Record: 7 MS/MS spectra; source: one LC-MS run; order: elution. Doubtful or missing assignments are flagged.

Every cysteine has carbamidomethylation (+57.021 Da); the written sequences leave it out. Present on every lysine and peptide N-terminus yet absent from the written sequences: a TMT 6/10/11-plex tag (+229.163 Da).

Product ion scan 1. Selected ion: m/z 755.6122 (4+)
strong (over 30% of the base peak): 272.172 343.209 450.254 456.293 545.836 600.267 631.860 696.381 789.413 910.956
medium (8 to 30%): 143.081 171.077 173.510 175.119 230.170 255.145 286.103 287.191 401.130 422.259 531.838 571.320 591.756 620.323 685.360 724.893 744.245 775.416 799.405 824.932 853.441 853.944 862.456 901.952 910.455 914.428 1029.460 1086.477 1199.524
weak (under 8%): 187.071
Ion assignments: int(P[+15.9949]G-28) at 143.081; int(P[+15.9949]G) at 171.077; y1 at 175.119; int(EG) at 187.071; tag ion at 230.170; y2-17 at 255.145; y2 at 272.172; int(GDP[+15.9949]) at 286.103; b1 at 287.191; y3 at 343.209; int(DP[+15.9949]GD) at 401.130; a2 at 422.259; b2 at 450.254; y4 at 456.293; b6^2+ at 545.836; y5 at 571.320; y11-17^2+ at 591.756; y11^2+ at 600.267; b4 at 620.323; b8^2+ at 631.860; y6 at 685.360; b9^2+ at 696.381; b10^2+ at 724.893; b11^2+ at 789.413; y7 at 799.405; b12^2+ at 824.932; b13^2+ at 853.441; b13^2+ 13C at 853.944; b14-18^2+ at 901.952; b14^2+ at 910.956; y8 at 914.428; y9 at 1029.460; y10 at 1086.477; y11 at 1199.524
Rank 1: GYP[+15.9949]GLKGDEGEAGDP[+15.9949]GDDNNDIAPR [75%]

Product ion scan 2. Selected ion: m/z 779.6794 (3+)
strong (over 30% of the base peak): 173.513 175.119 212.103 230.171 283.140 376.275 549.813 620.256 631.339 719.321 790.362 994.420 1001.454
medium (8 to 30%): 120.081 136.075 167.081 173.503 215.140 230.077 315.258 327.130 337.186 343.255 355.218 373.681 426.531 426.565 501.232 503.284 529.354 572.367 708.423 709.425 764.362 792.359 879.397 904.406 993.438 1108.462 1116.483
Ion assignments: y1 at 175.119; int(PN) at 212.103; int(DN) at 230.077; tag ion at 230.171; int(PNA) at 283.140; a1 at 315.258; int(DPN) at 327.130; b1 at 343.255; y9^2+ at 501.232; b2 at 503.284; y5 at 620.256; y6 at 719.321; a4 at 764.362; y7 at 790.362; b4 at 792.359; b5 at 879.397; y8 at 904.406; b6 at 994.420; y9 at 1001.454; b7 at 1108.462; y10 at 1116.483
Rank 1: LCQ[+0.9840]CSDNIDPNAVGNCNR [45%]; else LCQCSDN[+0.9840]IDPNAVGNCNR [45%]

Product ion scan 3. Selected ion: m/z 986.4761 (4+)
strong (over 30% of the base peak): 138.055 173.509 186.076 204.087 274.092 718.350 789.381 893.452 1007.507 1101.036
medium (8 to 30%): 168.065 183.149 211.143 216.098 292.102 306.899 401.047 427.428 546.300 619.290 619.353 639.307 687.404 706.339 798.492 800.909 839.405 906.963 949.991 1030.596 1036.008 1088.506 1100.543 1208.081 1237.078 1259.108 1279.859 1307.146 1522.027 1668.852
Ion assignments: y6 at 546.300; int(PIEGNQ) at 639.307; y8 at 718.350; y9 at 789.381; b12^2+ at 800.909; b14^2+ at 893.452; b15^2+ at 949.991; b16^2+ at 1007.507; b17^2+ at 1036.008; y12 at 1088.506; b18^2+ at 1100.543; b18^2+ 13C at 1101.036; b20^2+ at 1208.081; b22^2+ at 1307.146
Rank 1: EIQQELSSGRNEGQLN[+0.9840]GETNTPIEGNQAGDAAASAR [90%]

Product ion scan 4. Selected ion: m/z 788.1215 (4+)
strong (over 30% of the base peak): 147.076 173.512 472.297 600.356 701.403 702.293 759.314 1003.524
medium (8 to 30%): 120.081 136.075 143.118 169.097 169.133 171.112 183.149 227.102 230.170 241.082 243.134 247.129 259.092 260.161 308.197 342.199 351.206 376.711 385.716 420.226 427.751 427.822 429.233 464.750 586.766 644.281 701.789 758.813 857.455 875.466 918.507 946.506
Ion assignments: y1 at 147.076; tag ion at 230.170; y2-17 at 243.134; y2 at 260.161; int(PPL) at 308.197; b2 at 472.297; b3 at 600.356; b4 at 701.403; b6-18 at 857.455; b6 at 875.466; a7 at 918.507; b7 at 946.506; b8 at 1003.524
Rank 1: ELQTSSAGLEEPPLPEDHQEEDDNLQ [90%]

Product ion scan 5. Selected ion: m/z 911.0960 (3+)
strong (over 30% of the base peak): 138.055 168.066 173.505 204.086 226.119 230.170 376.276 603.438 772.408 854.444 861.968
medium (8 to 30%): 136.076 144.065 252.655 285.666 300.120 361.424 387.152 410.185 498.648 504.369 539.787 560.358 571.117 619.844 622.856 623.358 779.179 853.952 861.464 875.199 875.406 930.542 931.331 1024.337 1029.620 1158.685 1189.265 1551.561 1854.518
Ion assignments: y3^2+ at 226.119; tag ion at 230.170; y6-18^2+ at 410.185; b8^2+ at 622.856; b8^2+ 13C at 623.358
Rank 1: VCFPERILEDSGFDEQQ[+0.9840]EFR [15%]; else QGPHFAEYLHWDVTEECEVR [15%]; else VCFPERILEDSGFDEQ[+0.9840]QEFR [15%]; else VCFPERILEDSGFDEQQEFR via the M+1 peak [5%]

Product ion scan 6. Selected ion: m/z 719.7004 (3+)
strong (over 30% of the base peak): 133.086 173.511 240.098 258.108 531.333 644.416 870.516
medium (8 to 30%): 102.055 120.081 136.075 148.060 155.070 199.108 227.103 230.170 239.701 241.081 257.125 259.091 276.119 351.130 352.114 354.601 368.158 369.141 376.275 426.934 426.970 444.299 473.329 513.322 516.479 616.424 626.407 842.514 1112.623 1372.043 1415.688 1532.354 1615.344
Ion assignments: Imm-E at 102.055; y1 at 148.060; tag ion at 230.170; y2-18 at 258.108; y2-17 at 259.091; y2 at 276.119; b2 at 444.299; b3-18 at 513.322; b3 at 531.333; a4 at 616.424; b4-18 at 626.407; b4 at 644.416; a6 at 842.514; b6 at 870.516
Rank 1: TLSLPELEQQQEQQQE [90%]

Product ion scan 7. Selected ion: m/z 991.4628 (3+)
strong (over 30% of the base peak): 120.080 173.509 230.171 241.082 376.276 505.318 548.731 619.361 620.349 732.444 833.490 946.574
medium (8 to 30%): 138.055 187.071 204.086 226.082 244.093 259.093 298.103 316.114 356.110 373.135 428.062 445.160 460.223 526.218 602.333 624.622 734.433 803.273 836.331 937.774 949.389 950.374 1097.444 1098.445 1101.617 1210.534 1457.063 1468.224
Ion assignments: Imm-F at 120.080; int(EG) at 187.071; int(EN-18) at 226.082; tag ion at 230.171; int(EE-18) at 241.082; int(EN) at 244.093; int(EE) at 259.093; int(EGE-18) at 298.103; int(EGE) at 316.114; int(EEN) at 373.135; y1 at 376.276; b2 at 460.223; y2 at 505.318; y3-17 at 602.333; y3 at 619.361; y4 at 732.444; y5 at 833.490; b5 at 836.331; y6 at 946.574; b6 at 950.374; b7 at 1097.444; b7 13C at 1098.445; b8 at 1210.534
Rank 1: DN[+0.9840]M[+15.9949]NDNFLEGEEENELTLNEK [90%]

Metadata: This one is from Homo sapiens. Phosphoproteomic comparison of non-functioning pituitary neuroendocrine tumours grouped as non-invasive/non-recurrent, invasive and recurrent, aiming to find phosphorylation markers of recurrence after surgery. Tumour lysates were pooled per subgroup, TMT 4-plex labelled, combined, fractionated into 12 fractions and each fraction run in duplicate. The sample: material: pituitary tumour tissue; clinical group: non-functioning pituitary tumour; extract: TiO2 phosphopeptide enrichment; tmt channels: non-invasive/non-recurrent (126), invasive (127, 129), recurrent (130); fraction: bRPLC fraction 3. The protein sample was treated with trypsin for digestion. Instrument used: LTQ Orbitrap. Fragmentation used: HCD.